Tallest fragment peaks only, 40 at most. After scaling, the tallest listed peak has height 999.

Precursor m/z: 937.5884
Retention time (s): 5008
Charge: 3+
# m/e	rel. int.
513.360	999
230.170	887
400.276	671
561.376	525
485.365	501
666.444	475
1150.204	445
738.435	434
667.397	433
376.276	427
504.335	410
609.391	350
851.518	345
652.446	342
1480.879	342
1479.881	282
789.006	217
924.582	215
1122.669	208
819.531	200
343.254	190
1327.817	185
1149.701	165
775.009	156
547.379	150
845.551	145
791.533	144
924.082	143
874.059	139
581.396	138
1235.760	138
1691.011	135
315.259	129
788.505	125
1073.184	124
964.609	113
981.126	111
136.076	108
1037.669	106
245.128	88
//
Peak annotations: {"376.276": "y1 +K(tmt)", "504.335": "y2 +Q", "667.397": "y3 +Y", "738.435": "y4 +A", "851.518": "y5 +L", "964.609": "y6 +I", "1122.669": "y8 +GT", "1235.760": "y9 +L", "1479.881": "y11 +PF", "1149.701": "y17(2+)", "343.254": "b1 +(tmt)-L", "400.276": "b2 +G", "513.360": "b3 +I", "561.376": "b7(2+)", "666.444": "b9(2+) +PL", "788.505": "b11(2+) +PF", "924.082": "b14(2+) +LGT", "315.259": "a1", "485.365": "a3", "245.128": "int(PF)", "609.391": "int(PGPK(tmt))", "819.531": "int(PGPK(tmt)PL)", "136.076": "imm Y", "230.170": "intact tag", "789.006": "b11(2+)+i", "924.582": "b14(2+)+i", "1150.204": "y17(2+)+i", "1480.879": "y11+i"}
ID: (tmt)-LGIPGPK(tmt)PLPFLGTILAYQK(tmt)
Estimated confidence: high
Modifications: a TMT 6/10/11-plex tag on the N-terminus, a TMT 6/10/11-plex tag on K7 and a TMT 6/10/11-plex tag on K20; Calculated mass: 2809.7442 Da; Bond coverage: 13 of 19; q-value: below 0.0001

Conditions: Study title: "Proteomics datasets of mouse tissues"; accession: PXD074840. This sample is of Mus musculus origin. Experimental condition: strain: C57BL/6N; sex: male and female mixed in TMT set. The protease here was trypsin. Instrument: Orbitrap Exploris 240; fragmentation: HCD.